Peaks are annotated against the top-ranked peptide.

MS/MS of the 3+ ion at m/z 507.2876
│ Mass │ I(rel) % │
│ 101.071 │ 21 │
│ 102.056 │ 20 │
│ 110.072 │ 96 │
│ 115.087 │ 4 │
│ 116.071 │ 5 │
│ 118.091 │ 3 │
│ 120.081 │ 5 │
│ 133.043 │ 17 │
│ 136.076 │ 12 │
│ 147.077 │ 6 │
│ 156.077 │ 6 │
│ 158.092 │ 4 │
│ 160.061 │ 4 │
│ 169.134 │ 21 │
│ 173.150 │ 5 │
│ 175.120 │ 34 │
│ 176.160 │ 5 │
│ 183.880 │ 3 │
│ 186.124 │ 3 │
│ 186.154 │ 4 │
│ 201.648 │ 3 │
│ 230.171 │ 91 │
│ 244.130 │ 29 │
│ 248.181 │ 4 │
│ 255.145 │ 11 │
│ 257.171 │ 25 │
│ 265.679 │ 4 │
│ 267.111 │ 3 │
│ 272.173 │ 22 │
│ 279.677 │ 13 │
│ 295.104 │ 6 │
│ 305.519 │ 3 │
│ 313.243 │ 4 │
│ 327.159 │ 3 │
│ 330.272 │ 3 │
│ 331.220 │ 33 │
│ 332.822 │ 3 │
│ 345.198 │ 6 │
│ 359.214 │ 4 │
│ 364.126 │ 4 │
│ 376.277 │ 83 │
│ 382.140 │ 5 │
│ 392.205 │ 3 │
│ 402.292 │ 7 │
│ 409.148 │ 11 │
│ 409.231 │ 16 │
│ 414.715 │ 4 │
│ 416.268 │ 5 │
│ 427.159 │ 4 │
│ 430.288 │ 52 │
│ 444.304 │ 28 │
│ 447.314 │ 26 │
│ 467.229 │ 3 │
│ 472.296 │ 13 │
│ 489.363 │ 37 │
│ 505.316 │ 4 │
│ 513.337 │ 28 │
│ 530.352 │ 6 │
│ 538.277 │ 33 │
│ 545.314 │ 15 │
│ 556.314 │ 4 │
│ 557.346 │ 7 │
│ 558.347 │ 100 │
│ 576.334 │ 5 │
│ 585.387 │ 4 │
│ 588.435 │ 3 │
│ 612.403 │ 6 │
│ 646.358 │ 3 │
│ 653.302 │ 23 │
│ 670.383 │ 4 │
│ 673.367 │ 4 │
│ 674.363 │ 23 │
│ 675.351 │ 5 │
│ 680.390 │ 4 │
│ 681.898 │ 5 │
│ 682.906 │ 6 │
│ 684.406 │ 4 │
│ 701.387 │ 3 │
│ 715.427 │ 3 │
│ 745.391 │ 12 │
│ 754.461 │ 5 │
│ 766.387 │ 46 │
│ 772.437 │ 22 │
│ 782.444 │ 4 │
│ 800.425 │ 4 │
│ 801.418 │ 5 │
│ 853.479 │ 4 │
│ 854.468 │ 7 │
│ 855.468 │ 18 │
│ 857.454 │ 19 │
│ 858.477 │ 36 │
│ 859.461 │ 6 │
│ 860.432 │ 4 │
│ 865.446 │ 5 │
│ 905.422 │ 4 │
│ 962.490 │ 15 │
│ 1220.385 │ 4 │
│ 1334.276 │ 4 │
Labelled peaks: y1 +R 175.120, y2 +P 272.173, y3 +H 409.231, y4 +E 538.277, y5 +D 653.302, y5++ 327.159, y6 +L 766.387, y7 +V 865.446, b1 +(+229.16)-T 331.220, b2 +V 430.288, b3 +Q 558.347, b5 +PV 754.461, b10++ 673.367, y1-NH3 158.092, y2-NH3 255.145, y3-NH3 392.205, a2 402.292, a3 530.352, int. DEH-H2O 364.126, int. DEH 382.140, immonium Q 101.071, immonium E 102.056, immonium H 110.072, cleaved tag 230.171
Rank 1: (+229.16)-TVQPVLDEHPR
P(correct): 99%
Other possibilities: none
Modifications: a TMT 6/10/11-plex tag on the N-terminus | Calculated mass: 1518.8357 Da | Error: +3.4 ppm | Matched intensity: 47% | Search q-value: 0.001 | Order not shown by the fragments: none

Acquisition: The sample comes from Homo sapiens. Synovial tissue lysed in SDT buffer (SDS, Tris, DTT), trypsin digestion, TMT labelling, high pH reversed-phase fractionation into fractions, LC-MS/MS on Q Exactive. Sample conditions: run type: fraction series; material: synovial tissue; mixed groups: rheumatoid arthritis pools and osteoarthritis pools; extract: high pH reversed-phase peptide fraction. Digestion: trypsin. Note that the data were acquired on Q Exactive with HCD fragmentation.